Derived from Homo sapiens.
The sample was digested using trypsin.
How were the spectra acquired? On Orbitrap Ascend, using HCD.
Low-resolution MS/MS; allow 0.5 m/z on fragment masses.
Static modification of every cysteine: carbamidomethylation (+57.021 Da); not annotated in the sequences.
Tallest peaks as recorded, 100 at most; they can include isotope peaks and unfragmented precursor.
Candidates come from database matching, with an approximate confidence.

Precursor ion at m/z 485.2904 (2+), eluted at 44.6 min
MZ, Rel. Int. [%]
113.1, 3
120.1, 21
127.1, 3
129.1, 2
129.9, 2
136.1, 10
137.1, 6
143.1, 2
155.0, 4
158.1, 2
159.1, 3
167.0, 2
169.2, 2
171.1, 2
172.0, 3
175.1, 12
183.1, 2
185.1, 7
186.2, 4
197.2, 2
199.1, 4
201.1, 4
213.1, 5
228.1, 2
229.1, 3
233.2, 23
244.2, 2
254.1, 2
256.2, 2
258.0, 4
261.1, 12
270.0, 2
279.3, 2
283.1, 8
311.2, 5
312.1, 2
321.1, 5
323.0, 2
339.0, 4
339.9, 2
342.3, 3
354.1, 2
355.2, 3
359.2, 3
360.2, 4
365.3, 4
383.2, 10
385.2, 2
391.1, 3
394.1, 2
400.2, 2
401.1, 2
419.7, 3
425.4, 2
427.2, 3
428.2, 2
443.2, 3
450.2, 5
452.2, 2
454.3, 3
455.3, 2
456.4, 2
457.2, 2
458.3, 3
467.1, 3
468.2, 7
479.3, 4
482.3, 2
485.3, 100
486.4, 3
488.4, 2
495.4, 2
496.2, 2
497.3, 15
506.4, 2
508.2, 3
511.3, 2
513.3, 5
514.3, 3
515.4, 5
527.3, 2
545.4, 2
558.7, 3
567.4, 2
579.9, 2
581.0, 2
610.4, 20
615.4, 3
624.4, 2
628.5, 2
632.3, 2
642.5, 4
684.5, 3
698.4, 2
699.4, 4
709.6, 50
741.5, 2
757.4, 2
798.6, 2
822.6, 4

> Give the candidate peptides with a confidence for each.
FIVLNPTR[Label:13C(6)15N(4)]
Match probability: 99%

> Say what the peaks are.
- 185.1: y1
- 233.2: a2
- 261.1: b2
- 342.3: b3-H2O
- 360.2: b3
- 365.3: y3-H2O
- 383.2: y3
- 497.3: y4
- 610.4: y5
- 709.6: y6